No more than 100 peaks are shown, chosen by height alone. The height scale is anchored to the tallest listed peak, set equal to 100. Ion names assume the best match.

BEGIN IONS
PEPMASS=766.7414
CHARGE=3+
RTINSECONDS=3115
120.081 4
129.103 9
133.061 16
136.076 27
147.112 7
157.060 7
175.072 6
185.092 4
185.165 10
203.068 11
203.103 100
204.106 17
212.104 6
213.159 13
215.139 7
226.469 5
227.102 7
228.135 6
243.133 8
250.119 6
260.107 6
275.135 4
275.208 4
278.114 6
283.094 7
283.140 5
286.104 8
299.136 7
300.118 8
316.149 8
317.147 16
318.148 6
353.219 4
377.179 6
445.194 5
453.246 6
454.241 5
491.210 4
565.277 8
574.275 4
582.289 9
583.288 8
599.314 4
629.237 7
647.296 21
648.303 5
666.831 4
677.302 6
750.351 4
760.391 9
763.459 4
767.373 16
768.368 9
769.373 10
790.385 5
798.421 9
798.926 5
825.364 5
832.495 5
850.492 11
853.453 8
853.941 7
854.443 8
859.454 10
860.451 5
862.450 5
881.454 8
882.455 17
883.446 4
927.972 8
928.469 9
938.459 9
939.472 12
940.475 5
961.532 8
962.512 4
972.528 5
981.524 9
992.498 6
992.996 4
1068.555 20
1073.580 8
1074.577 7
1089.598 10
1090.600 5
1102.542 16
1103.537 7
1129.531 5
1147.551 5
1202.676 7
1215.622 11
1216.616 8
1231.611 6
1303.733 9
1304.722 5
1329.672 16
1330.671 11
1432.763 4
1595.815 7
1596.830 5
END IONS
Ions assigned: 147.112 -> y1 +K | 491.210 -> y4 +NDD | 647.296 -> y6 +GV | 760.391 -> y7 +L | 859.454 -> y8 +V | 972.528 -> y9 +I | 1073.580 -> y10 +T | 213.159 -> b2 +VI | 129.103 -> y1-H2O | 185.165 -> a2 | 648.303 -> y6 iso1 | 860.451 -> y8 iso1 | 1074.577 -> y10 iso1
Possible peptides: {"VIISAPATDEDITIVLGVNDDK": "90%"}
Formula: C100H168N24O37
Error: +0.9 ppm
Explained intensity: 13%
Bond coverage: 8 of 21
Neutral mass: 2297.202 Da
Likely interfering peptide: SDLEMQYETLQEELMALKK/3 at m/z 767.04, with 203.068 -> b2 | 275.208 -> y2 | 316.149 -> b3 | 445.194 -> b4 | 832.495 -> y7 | 961.532 -> y8 | 1089.598 -> y9 | 1202.676 -> y10 | 1303.733 -> y11 | 1432.763 -> y12

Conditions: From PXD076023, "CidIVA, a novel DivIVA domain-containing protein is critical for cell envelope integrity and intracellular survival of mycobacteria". The sample: organism: Mycobacterium smegmatis; material: cell lysate immunoprecipitate; treatment: anti-FLAG pull-down; time: 12 h growth. The proteins had been digested by trypsin. Acquisition details: instrument orbitrap, fragmentation HCD.